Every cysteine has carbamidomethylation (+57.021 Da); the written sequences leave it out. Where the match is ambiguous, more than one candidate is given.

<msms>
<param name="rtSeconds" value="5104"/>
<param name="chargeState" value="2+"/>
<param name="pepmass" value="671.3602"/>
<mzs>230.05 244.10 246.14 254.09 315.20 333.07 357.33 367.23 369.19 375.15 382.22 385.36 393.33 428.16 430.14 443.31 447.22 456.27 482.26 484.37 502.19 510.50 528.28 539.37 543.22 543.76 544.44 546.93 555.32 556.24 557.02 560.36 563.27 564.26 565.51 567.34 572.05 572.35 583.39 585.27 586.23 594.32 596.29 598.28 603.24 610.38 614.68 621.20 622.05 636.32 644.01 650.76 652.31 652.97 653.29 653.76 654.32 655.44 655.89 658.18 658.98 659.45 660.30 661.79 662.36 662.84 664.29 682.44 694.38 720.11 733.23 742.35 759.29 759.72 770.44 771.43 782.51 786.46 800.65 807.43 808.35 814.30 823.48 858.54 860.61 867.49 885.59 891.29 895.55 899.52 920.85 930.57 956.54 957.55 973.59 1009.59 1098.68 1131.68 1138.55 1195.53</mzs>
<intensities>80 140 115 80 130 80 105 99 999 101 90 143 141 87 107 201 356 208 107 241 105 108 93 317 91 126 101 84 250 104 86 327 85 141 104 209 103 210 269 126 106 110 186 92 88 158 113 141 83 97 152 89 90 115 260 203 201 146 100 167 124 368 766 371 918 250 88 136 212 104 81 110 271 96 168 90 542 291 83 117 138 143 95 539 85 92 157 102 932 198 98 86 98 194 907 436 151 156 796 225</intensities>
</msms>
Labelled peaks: 315.20 is y_3-H2O, 333.07 is y_3, 443.31 is b_3, 447.22 is y_4, 555.32 is b_4-NH3, 556.24 is b_4-NH3 13C, 560.36 is y_5, 572.35 is b_4, 652.31 is b_5-NH3, 662.36 is precursor-H2O(2+), 770.44 is y_7, 771.43 is y_7 13C, 782.51 is b_6, 895.55 is b_7, 899.52 is y_8, 1009.59 is b_8, 1138.55 is b_9
Candidate peptides:
1. (ac)-MLREPLLNEGK (almost certain)
PTMs: acetylation on the N-terminus
Molecular formula: C58H100N16O18S
Calculated mass: 1340.7122 Da
Precursor mass error: -4.7 ppm
Bond coverage: 6 of 10
Measured neutral mass: 1340.706 Da
Order taken from the database: M1-R3, P5-L6, G10-K11

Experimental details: The material is from Prymnesium parvum. Experimental condition: strain: 12B1; material: lyophilized cell pellet; extract: tryptic peptides (urea/SDS lysate). Digest: trypsin. Which instrument and fragmentation? Orbitrap Fusion and CID. Fragment m/z values are accurate only to about 0.5.